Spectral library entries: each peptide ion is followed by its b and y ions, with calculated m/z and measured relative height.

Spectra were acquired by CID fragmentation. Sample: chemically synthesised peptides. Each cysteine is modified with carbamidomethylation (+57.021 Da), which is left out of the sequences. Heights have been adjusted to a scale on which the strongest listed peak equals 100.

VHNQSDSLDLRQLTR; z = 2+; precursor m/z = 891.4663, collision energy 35
* 351.178 -> 4 b3
* 389.251 -> 2 y3
* 479.236 -> 5 b4
* 517.309 -> 7 y4
* 551.322 -> 9 y9++
* 566.268 -> 3 b5
* 608.836 -> 1 y10++
* 652.352 -> 2 y11++
* 673.410 -> 2 y5
* 681.295 -> 40 b6
* 697.345 -> 2 b12++
* 716.381 -> 3 y12++
* 753.887 -> 3 b13++
* 768.327 -> 10 b7
* 773.403 -> 16 y13++
* 786.494 -> 100 y6
* 804.410 -> 4 b14++
* 841.932 -> 8 y14++
* 881.411 -> 6 b8
* 901.521 -> 2 y7
* 996.438 -> 70 b9
* 1014.605 -> 2 y8
* 1101.637 -> 55 y9
* 1109.522 -> 3 b10
* 1216.664 -> 2 y10
* 1265.623 -> 5 b11
* 1393.682 -> 1 b12
* 1506.766 -> 2 b13
* 1607.814 -> 4 b14

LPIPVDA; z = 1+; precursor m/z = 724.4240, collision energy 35
* 304.150 -> 1 y3
* 324.228 -> 5 b3
* 401.203 -> 100 y4
* 421.281 -> 1 b4
* 514.287 -> 12 y5
* 520.349 -> 9 b5
* 611.340 -> 5 y6
* 635.376 -> 20 b6

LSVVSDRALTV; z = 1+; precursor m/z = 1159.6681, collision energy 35
* 399.260 -> 2 b4
* 559.356 -> 100 y5
* 601.319 -> 2 b6
* 674.383 -> 4 y6
* 757.420 -> 44 b7
* 761.415 -> 4 y7
* 828.457 -> 11 b8
* 860.484 -> 6 y8
* 941.541 -> 16 b9
* 959.552 -> 14 y9
* 1042.589 -> 36 b10
* 1046.584 -> 4 y10